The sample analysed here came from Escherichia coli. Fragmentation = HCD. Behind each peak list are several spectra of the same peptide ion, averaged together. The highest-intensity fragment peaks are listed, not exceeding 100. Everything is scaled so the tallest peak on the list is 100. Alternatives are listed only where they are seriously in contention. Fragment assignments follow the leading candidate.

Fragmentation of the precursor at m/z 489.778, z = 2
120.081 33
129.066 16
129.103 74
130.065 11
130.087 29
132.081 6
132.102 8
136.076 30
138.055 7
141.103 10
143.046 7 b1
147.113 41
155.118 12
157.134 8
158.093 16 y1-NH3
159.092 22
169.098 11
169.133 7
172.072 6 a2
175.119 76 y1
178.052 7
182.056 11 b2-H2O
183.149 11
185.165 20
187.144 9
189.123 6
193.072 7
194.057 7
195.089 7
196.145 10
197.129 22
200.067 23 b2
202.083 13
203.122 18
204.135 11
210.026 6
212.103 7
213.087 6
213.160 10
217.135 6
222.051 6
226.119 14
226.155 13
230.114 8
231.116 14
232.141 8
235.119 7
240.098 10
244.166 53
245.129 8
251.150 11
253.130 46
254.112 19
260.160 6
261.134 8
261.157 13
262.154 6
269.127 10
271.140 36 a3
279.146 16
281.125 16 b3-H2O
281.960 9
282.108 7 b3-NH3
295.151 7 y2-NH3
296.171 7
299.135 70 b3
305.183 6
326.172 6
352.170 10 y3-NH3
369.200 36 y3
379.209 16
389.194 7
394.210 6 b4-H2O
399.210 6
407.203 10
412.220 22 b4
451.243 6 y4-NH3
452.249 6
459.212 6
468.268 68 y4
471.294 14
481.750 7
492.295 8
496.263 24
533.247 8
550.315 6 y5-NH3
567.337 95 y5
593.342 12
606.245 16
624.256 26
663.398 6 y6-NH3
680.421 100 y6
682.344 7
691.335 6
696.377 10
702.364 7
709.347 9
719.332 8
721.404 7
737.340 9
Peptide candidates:
1) [+27.9949]-NGVIVVGHR	0.99
Modified residues: formylation on the N-terminus | Bond coverage: 7 of 8 | Organism: Escherichia coli | Order not shown by the fragments: G7-H8